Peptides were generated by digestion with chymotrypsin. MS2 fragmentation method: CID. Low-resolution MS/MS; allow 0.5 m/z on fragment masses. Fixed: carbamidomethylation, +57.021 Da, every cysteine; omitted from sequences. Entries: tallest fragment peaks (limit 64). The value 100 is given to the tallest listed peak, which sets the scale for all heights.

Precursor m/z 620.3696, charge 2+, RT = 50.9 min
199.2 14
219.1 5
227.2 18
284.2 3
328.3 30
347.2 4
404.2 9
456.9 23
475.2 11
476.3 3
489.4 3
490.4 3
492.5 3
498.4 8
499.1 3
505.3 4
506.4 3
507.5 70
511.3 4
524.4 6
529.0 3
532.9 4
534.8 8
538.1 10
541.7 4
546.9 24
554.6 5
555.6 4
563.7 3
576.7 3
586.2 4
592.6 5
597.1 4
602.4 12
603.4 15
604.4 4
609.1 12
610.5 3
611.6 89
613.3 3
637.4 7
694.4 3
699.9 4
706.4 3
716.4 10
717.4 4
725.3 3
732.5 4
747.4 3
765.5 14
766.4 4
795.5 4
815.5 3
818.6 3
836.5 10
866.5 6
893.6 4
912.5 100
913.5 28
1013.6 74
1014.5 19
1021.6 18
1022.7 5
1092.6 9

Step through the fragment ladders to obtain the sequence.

Precursor m/z = 620.3696, charge = 2+, neutral mass = 1238.725 Da.

With water plus a proton (19.018) as the starting point, the y ladder from the C-terminus reads:
y2 219.1: +200.1 = possibly A + E, or L/I + S, or T + V
y3 347.2: +128.1 = K/Q
y4 404.2: +57.0 = G
y5 475.2: +71.0 = A
y6 603.4: +128.2 = K/Q
y7 716.4: +113.0 = L/I
y8 815.5: +99.1 = V
y9 912.5: +97.0 = P
y10 1013.6: +101.1 = T
Last y ion to MH+: 226.1 = possibly E + P, or L/I + L/I

We read the b series from the N-terminus, starting from a proton (1.007):
b2 227.2: +226.2 = possibly E + P, or L/I + L/I
b3 328.3: +101.1 = T
b5 524.4: +196.1 = possibly P + V
b6 637.4: +113.0 = L/I
b7 765.5: +128.1 = K/Q
b8 836.5: +71.0 = A
b9 893.6: +57.1 = G
b10 1021.6: +128.0 = K/Q
b11 1092.6: +71.0 = A
Delta (MH+ - H2O - last b): 129.1 = E

That gives [gap 226.2]TPVL(K/Q)AG(K/Q)AE; these steps do not settle the rest. L stands for leucine or isoleucine, which have the same mass.

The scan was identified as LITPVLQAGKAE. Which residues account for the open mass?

Gap 226.2 -> LI (226.168)
Whole peptide: calculated 1238.723 Da, measured 1238.725.

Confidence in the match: secure
Peak identities:
- 219.1: y2 +AE
- 347.2: y3 +K
- 404.2: y4 +G
- 475.2: y5 +A
- 603.4: y6 +Q
- 716.4: y7 +L
- 815.5: y8 +V
- 912.5: y9 +P
- 456.9: y9²⁺
- 1013.6: y10 +T
- 507.5: y10²⁺
- 227.2: b2 +LI
- 328.3: b3 +T
- 524.4: b5 +PV
- 637.4: b6 +L
- 765.5: b7 +Q
- 836.5: b8 +A
- 893.6: b9 +G
- 1021.6: b10 +K
- 1092.6: b11 +A
- 546.9: b11²⁺
- 586.2: y6-NH3
- 498.4: y10-H2O²⁺
- 747.4: b7-H2O
- 818.6: b8-H2O
- 199.2: a2
- 611.6: parent-H2O²⁺
- 476.3: y5 iso1
- 604.4: y6 iso1
- 717.4: y7 iso1
- 766.4: b7 iso1
- 913.5: y9 iso1
- 1014.5: y10 iso1
- 1022.7: b10 iso1